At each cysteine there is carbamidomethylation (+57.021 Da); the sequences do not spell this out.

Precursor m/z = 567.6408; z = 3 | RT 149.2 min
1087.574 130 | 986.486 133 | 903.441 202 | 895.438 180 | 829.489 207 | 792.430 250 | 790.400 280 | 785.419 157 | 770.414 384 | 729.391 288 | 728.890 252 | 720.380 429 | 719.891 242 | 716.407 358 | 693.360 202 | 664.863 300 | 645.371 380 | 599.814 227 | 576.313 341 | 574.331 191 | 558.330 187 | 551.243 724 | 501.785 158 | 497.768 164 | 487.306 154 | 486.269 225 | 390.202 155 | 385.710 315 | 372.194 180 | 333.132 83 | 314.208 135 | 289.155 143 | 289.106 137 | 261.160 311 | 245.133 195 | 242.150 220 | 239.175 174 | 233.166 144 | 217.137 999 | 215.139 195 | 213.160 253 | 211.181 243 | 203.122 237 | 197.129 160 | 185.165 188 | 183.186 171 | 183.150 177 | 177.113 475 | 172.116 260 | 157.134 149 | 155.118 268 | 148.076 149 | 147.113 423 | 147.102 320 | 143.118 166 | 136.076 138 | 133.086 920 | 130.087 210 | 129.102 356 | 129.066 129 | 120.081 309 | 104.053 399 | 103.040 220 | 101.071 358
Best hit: MIQLQEELAAAERAK
P(correct): 99%
Other candidates: nothing close
PTMs: none
Formula: C72H125N21O24S
Monoisotopic mass: 1699.8927 Da
Error: +4.6 ppm
Bond coverage: 10 of 14
Matched peaks: a2 at 217.137 | y13-17^2 at 720.380 | y1 at 147.113 | Imm-M at 104.053 | y6 at 645.371 | Imm-Q at 101.071 | y7 at 716.407 | y1-18 at 129.102 | y12^2 at 664.863 | y13^2 13C at 729.391 | y13^2 at 728.890 | y13-18^2 at 719.891 | y11-17^2 at 599.814 | b4 at 486.269 | y1-17 at 130.087 | y8 at 829.489 | b2 at 245.133 | y5 at 574.331 | y14^2 at 785.419 | y10 at 1087.574

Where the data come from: Biological source: Homo sapiens. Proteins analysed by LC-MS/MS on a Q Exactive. The sample: method: Q Exactive, LC-MS/MS. Tandem mass spectra were obtained by HCD.